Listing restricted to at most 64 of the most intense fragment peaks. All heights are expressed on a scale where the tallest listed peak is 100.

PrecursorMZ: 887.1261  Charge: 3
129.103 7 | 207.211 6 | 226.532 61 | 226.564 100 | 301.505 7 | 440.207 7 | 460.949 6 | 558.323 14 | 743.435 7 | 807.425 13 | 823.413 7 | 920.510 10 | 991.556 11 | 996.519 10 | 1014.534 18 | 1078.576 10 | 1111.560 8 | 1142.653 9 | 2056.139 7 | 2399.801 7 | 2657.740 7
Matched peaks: y(7) (807.425); y(8) +L (920.510); y(9) +A (991.556); y(10) +S (1078.576); y(16)^2+ (823.413); b(6) (558.323); b(11) (1014.534); b(12) +P (1111.560); y(1)-18 (129.103); b(11)-18 (996.519)
Sequence: KGGTITPANSSPLNDGASALILM(ox)SAEK
Probability correct: 90%
PTMs: oxidation on M23
Explained intensity: 33%
Cleavages seen: 7 of 26
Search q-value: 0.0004

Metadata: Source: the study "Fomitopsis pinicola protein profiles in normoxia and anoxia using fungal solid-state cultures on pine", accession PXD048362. Sample: Fomitopsis pinicola. The peptides result from digestion with trypsin. Acquired on Orbitrap Exploris 480.